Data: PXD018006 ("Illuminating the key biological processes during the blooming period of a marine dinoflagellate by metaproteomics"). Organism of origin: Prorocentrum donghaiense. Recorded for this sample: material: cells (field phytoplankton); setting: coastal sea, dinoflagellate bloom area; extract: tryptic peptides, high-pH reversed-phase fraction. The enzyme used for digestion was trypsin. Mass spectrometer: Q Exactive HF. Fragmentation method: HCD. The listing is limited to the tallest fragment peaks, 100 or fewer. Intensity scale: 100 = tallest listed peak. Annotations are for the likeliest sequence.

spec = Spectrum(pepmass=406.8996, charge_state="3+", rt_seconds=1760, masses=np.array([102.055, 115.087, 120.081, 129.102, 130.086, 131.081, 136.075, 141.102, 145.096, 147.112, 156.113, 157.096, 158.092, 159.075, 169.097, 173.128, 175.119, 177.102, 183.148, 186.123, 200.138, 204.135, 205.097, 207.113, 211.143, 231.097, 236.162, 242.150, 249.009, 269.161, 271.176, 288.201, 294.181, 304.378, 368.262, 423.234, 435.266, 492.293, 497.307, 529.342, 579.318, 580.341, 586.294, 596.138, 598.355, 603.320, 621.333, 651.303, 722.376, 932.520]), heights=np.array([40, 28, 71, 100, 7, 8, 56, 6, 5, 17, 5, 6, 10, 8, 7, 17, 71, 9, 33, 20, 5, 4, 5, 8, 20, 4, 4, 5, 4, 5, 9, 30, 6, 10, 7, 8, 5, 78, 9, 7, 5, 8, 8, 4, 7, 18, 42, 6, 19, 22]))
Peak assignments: 102.06 -> Imm-E, 120.08 -> Imm-F, 131.08 -> a2, 158.09 -> y1-17, 159.08 -> b2, 175.12 -> y1, 177.10 -> int. GF-28, 183.15 -> int. PL-28, 186.12 -> int. GK, 205.10 -> int. GF, 211.14 -> int. PL, 231.10 -> int. TE, 269.16 -> b3-18, 271.18 -> y2-17, 288.20 -> y2, 435.27 -> y3, 492.29 -> y4, 497.31 -> b5, 580.34 -> b6-18, 598.36 -> b6, 603.32 -> y5-18, 621.33 -> y5, 722.38 -> y6, 932.52 -> y8
Best match: TGKPLTEGFLR
Reliability: 99%
Alternative assignments: none close
Intensity explained: 61% | Residues whose order the peaks leave open: T1-G2, P4-L5